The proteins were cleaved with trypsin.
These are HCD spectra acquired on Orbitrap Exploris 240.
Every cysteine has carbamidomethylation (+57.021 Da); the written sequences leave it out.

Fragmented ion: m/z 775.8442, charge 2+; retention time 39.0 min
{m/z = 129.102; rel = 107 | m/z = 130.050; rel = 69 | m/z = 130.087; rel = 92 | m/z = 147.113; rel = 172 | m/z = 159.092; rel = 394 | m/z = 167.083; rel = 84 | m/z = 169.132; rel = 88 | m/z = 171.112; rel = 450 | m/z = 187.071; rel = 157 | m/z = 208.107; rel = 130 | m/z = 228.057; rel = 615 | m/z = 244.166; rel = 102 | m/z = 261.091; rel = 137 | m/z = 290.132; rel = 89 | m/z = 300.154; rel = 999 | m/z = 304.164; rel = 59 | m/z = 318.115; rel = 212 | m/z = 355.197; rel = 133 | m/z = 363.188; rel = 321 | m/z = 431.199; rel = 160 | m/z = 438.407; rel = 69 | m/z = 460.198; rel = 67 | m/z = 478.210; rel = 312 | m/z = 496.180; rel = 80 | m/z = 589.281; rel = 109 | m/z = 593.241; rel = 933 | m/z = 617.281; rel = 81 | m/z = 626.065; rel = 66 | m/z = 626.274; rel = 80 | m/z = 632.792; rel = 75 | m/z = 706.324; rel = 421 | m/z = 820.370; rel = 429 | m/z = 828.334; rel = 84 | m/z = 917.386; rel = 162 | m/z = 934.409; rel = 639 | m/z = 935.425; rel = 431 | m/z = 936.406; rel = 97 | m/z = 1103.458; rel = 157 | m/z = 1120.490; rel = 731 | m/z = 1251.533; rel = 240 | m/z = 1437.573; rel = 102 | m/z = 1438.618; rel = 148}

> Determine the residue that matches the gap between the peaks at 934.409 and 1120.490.
The residue matching the gap of 186.081 is tryptophan (W), residue mass 186.079.

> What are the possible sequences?
LGEMWNNLN(+0.98)DSEK [very high, 99%]

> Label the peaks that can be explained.
129.10 [y1-H2O] | 130.09 [y1-NH3] | 147.11 [y1] | 159.09 [Imm-W] | 171.11 [b2] | 187.07 [int(GE)] | 261.09 [int(EM)] | 300.15 [b3] | 363.19 [y3] | 431.20 [b4] | 460.20 [y4-H2O] | 478.21 [y4] | 589.28 [a5] | 593.24 [y5] | 617.28 [b5] | 626.27 [y10 2+] | 706.32 [y6] | 820.37 [y7] | 828.33 [b7-NH3] | 917.39 [y8-NH3] | 934.41 [y8] | 1103.46 [y9-NH3] | 1120.49 [y9] | 1251.53 [y10] | 1437.57 [y12]

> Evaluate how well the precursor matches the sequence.
The calculated m/z comes out at 775.8432, for an error of +1.3 ppm.

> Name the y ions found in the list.
y1, y3, y4, y5, y6, y7, y8, y9, y10 and y12.